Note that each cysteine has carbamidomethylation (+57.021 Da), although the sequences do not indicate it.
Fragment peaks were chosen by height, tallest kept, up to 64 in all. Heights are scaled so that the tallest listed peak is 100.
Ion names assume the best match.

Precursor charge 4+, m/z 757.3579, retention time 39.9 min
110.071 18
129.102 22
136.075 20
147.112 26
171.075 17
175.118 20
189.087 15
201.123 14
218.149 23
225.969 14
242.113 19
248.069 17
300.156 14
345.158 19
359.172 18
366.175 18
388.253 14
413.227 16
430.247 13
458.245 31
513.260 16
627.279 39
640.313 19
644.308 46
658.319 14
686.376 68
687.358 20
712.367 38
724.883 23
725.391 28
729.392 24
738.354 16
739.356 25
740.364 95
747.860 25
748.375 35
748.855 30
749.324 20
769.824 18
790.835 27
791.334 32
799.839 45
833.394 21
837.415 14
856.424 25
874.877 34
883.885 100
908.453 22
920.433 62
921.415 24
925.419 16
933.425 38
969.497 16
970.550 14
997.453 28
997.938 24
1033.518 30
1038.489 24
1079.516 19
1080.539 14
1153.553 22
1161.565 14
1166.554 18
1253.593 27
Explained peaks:
ion	m/z
y1	147.11
y2	218.15
y6	686.38
y7	833.39
y8	920.43
y9	1033.52
y10	1161.57
b3	366.18
b13^2	749.32
b14^2	799.84
b16^2	883.89
b17^2	933.43
b18^2	997.45
y1-18	129.10
b14-18^2	790.84
b16-18^2	874.88
a2	201.12
immonium H	110.07
b14-18^2 iso1	791.33
Call: EVHFSSM(+15.99)HPGWADTPAVQLSM(+15.99)PSFHAK
Est. probability: 90%
Chemical formula: C135H196N36O40S2 | Calculated monoisotopic mass: 3025.3851 Da | Intensity explained: 38% | Backbone bonds with an ion: 11 of 26 | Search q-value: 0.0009 | Stretches of unproven order: E1-H3, F4-D13, P15-A16, P22-H25

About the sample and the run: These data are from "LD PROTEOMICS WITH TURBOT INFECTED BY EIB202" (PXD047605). Material from Scophthalmus maximus was analysed. Conditions of this sample: material: liver lipid droplets; time: 48 hours post-injection; treatment: PBS injection (control). Digestion protease: trypsin. Instrument: Q Exactive HF (fragmentation by HCD).